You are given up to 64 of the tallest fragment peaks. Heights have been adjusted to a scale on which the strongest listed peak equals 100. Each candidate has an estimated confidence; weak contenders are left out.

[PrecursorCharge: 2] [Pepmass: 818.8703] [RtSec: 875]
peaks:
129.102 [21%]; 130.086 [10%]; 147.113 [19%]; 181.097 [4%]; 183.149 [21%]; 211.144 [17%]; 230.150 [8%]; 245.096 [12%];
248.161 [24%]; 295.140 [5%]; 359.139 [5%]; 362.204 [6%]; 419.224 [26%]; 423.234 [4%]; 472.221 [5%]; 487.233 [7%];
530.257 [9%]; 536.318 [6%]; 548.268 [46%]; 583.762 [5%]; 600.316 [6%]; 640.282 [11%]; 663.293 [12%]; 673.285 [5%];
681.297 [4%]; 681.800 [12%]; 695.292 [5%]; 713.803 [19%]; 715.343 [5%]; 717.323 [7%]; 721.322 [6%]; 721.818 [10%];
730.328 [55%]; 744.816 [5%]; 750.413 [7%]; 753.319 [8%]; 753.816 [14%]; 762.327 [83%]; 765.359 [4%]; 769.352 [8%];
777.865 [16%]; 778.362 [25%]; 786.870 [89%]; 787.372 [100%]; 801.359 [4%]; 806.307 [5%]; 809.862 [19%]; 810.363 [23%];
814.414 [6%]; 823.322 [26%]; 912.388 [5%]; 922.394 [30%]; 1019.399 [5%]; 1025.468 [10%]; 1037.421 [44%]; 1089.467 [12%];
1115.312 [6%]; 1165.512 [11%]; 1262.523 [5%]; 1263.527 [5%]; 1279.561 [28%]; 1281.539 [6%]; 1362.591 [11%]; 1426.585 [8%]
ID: LPM(ox)NKDVC(cam)DEGNTK
Probability: 0.99
Mods: oxidation on M3 and carbamidomethylation on C8
Formula: C65H109N19O26S2
Monoisotopic mass: 1635.7233 Da
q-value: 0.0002
Protein: Vitamin D-binding protein (GC, Q3MHN5)
Residues: 327-340
Protein's organism: Bos taurus
Neutral mass: 1635.726 Da
Stretches of unproven order: none
Matched peaks: y1 +K 147.113, y2 +T 248.161, y3 +N 362.204, y4 +G 419.224, y5 +E 548.268, y6 +D 663.293, y7 +C(cam) 823.322, y8 +V 922.394, y9 +D 1037.421, y10 +K 1165.512, y11 +N 1279.561, y11++ 640.282, y12 +M(ox) 1426.585, y12++ 713.803, y13++ +P 762.327, b2 +LP 211.144, b4 +M(ox)N 472.221, b5 +K 600.316, b6 +D 715.343, b7 +V 814.414, b9 +C(cam)D 1089.467, b12++ +EGN 695.292, y1-H2O 129.102, y1-NH3 130.086, y2-H2O 230.150, y5-H2O 530.257, y7-NH3 806.307, y9-H2O 1019.399, y11-NH3 1262.523, y12-CH4SO 1362.591, y12-CH4SO++ 681.800, y13-CH4SO++ 730.328, y13-H2O++ 753.319, y13-NH3++ 753.816, b5-CH4SO 536.318, b7-CH4SO 750.413, b9-CH4SO 1025.468, a2 183.149, parent-CH4SO++ 786.870, parent-H2O++ 809.862, parent-NH3++ 810.363, internal-PM(ox) 245.096, internal-PM(ox)N 359.139, internal-PM(ox)NK 487.233, parent-CH4SO++ M+1 787.372, y11-NH3 M+1 1263.527

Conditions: Species listed for the study: Homo sapiens and Mycobacterium tuberculosis H37Rv. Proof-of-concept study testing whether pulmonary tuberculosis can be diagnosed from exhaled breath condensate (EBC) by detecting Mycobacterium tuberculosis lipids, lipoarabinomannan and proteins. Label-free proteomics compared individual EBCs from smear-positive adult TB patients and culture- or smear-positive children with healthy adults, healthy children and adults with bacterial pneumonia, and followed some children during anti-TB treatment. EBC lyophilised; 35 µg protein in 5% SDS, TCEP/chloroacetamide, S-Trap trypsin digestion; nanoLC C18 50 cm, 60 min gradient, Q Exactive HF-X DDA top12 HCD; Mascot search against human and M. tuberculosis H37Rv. Sample conditions: material: exhaled breath condensate; extract: total protein, trypsin digest. The digest was prepared with trypsin. The data come from Q Exactive HF-X.